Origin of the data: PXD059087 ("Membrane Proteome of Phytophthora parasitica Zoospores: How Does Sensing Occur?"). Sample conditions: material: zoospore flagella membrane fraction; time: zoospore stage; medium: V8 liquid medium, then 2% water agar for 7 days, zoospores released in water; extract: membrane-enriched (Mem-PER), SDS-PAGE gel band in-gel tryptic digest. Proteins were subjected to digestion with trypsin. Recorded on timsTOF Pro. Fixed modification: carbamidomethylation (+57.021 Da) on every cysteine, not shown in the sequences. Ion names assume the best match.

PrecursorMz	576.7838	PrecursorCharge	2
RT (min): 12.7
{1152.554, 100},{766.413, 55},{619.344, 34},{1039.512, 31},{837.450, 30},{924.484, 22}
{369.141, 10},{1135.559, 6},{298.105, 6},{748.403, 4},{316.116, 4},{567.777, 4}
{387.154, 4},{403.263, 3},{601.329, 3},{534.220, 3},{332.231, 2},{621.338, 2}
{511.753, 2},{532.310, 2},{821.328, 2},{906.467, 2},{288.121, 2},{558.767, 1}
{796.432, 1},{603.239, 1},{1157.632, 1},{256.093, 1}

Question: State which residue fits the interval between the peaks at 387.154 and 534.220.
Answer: A residue mass of 147.068, that of phenylalanine (F), matches the observed gap of 147.066.

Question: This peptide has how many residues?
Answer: The peptide is 11 residues long.

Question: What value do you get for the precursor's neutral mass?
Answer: The expression (m/z − 1.00728) × 2 evaluates to 1151.553 Da.

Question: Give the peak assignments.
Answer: 1152.554 [precursor] | 766.413 [y7] | 619.344 [y6] | 1039.512 [y10] | 837.450 [y8] | 924.484 [y9] | 369.141 [b4-18] | 298.105 [b3-18] | 748.403 [y7-18] | 316.116 [b3] | 567.777 [precursor-18^2] | 387.154 [b4] | 403.263 [y4] | 601.329 [y6-18] | 534.220 [b5] | 332.231 [y3] | 532.310 [y5] | 821.328 [b8] | 906.467 [y9-18] | 288.121 [a3] | 603.239 [b6-18]

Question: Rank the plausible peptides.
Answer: [Acetyl]-ADSAFSEAGKK, secure

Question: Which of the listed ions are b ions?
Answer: b3, b4, b5 and b8.

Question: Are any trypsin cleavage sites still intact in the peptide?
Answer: n = 1; after K10.